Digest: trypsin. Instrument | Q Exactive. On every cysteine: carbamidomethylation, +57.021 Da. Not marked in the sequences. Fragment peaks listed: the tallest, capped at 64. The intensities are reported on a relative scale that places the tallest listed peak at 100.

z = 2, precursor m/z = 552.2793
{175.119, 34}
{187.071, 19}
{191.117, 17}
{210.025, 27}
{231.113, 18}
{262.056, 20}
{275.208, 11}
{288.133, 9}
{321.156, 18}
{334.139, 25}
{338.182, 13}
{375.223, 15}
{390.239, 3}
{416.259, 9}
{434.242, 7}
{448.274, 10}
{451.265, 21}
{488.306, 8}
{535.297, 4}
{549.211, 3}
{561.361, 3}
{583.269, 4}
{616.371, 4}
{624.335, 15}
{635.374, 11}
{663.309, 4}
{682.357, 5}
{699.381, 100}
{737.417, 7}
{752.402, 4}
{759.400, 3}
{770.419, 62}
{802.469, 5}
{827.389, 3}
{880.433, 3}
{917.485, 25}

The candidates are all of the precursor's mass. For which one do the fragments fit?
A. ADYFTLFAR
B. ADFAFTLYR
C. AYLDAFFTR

Option: B; peptide: ADFAFTLYR. How many b and y ions match? 3 for A, 8 for B and 1 for C.

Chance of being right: 0.99
Fragment annotation:
175.119	y1
338.182	y2
451.265	y3
699.381	y5
770.419	y6
917.485	y7
187.071	b2
334.139	b3
321.156	y2-NH3
434.242	y3-NH3
682.357	y5-NH3
752.402	y6-H2O